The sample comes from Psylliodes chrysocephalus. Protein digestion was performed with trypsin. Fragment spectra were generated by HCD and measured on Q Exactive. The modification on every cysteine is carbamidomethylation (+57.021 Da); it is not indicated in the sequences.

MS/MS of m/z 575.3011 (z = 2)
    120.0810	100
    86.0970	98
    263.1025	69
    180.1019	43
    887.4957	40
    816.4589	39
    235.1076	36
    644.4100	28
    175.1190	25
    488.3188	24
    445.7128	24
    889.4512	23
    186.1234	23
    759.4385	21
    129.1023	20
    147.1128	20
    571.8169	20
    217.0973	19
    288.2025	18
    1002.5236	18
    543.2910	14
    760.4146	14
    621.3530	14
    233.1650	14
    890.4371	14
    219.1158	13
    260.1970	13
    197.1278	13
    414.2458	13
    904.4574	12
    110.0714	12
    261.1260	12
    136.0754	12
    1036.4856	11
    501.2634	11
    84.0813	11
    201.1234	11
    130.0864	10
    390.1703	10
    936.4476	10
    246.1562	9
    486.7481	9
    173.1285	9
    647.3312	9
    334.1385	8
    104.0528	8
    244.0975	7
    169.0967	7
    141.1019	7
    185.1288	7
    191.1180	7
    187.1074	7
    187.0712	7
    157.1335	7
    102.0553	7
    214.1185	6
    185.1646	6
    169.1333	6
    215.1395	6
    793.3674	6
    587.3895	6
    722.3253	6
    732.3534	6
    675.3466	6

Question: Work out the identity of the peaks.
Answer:
mz,ion
175.1190,y1+
288.2025,y2+
488.3188,y4+
587.3895,y5+
644.4100,y6+
759.4385,y7+
816.4589,y8+
887.4957,y9+
1002.5236,y10+
263.1025,b2+
334.1385,b3+
235.1076,a2+
173.1285,internal VT-CO
187.0712,internal DA
201.1234,internal VT
86.0970,immonium L/I
120.0810,immonium F

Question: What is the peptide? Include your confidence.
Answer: FDAGN(deam)GVTVIR - very strong

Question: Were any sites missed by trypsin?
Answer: None were missed.